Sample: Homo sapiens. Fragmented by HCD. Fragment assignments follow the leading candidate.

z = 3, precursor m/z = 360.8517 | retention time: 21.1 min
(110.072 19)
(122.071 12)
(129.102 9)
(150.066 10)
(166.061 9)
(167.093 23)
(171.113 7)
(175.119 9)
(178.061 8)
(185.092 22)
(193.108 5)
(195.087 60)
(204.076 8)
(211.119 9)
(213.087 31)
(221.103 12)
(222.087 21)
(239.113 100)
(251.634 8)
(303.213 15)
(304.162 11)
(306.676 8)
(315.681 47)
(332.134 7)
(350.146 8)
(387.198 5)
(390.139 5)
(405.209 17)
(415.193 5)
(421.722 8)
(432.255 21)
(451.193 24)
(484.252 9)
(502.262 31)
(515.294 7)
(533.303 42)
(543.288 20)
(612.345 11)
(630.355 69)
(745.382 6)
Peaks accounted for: 110.072: Imm-H; 129.102: y1-H2O; 185.092: int. PD-CO; 211.119: a2; 213.087: int. PD; 221.103: b2-H2O; 239.113: b2; 303.213: y2; 306.676: y5-H2O++; 315.681: y5++; 350.146: int. HPD; 387.198: int. TER; 421.722: y7++; 432.255: y3; 451.193: b4; 484.252: int. PTER; 515.294: y4-H2O; 533.303: y4; 612.345: y5-H2O; 630.355: y5; 745.382: y6
Possible identities:
1) THPDPTERK	secure
Chemical formula: C45H73N15O16 | Calculated mass: 1079.5360 Da | Error: -2.5 ppm | Protein's organism: Homo sapiens | Residues whose order the peaks leave open: T1-H2, R8-K9